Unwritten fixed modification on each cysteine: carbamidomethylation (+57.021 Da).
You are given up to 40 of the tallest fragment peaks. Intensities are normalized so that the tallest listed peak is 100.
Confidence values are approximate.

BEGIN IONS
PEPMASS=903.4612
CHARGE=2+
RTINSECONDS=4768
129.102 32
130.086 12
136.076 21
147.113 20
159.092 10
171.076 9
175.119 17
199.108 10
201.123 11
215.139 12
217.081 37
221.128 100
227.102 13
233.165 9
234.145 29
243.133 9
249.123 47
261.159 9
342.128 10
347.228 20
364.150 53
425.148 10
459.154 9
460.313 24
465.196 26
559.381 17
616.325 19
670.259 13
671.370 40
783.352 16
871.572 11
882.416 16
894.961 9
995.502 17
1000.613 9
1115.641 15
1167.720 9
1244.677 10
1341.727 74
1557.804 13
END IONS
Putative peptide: TFDTPEDEAQIVLLSK
Posterior probability: 0.99
Mods: none; Formula: C80H128N18O29; Monoisotopic mass: 1804.9095 Da; Error: -0.9 ppm; Share of listed intensity explained: 73%; Bonds covered: 11 of 15; From protein: N-acetylneuraminate lyase (100124084, A0A7M7QZU3); Precursor neutral mass: 1804.908 Da
Fragment assignments:
129.102  y1-H2O
130.086  y1-NH3
147.113  y1
199.108  TP internal
201.123  LS internal
217.081  DT internal
221.128  a2
227.102  PE internal
234.145  y2
249.123  b2
342.128  PED internal
347.228  y3
364.150  b3
460.313  y4
465.196  b4
559.381  y5
671.370  y12 2+
1000.613  y9
1115.641  y10
1244.677  y11
1341.727  y12
1557.804  y14

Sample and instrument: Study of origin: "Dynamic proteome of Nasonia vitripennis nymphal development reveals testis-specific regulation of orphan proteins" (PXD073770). Origin (species): Nasonia vitripennis. The proteins had been digested by trypsin. The instrument was Q Exactive HF.